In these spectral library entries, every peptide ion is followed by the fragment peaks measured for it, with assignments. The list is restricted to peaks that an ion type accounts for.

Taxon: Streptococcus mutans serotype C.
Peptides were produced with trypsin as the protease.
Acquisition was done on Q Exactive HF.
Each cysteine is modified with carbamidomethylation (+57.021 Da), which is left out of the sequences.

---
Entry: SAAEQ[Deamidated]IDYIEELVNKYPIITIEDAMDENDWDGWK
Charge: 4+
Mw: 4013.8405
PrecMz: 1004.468
mz_values: [358.160, 359.158, 390.213, 459.212, 488.203, 505.242, 601.285, 691.320, 716.313, 806.342, 879.365, 920.391, 1049.428, 1164.458, 1250.543, 1295.480, 1363.605, 1481.550, 1610.621, 1867.880]
intensity_values: [13, 21, 63, 18, 19, 43, 19, 40, 36, 15, 18, 50, 37, 100, 14, 51, 15, 36, 20, 32]
annotation: ["Q[Deamidated]ID internal", "b4", "y3", "TIED internal", "b5", "y4", "b6", "y5", "b7", "y6", "b8", "y7", "y8", "y9", "b11", "y10", "b12", "y12", "y13", "b16"]
ID confidence: confident

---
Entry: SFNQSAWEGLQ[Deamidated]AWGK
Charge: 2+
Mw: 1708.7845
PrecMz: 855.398
mz_values: [120.081, 129.102, 130.086, 147.112, 159.091, 204.134, 207.113, 216.097, 235.108, 243.108, 390.213, 461.251, 590.292, 760.404, 889.438, 1075.517, 1146.556, 1233.577]
intensity_values: [51, 80, 36, 39, 19, 57, 100, 20, 14, 49, 45, 54, 21, 70, 44, 81, 58, 49]
annotation: ["imm. F", "y1-18", "y1-17", "y1", "imm. W", "y2", "a2", "QS internal", "b2", "NQ internal", "y3", "y4", "y5", "y7", "y8", "y9", "y10", "y11"]
ID confidence: confident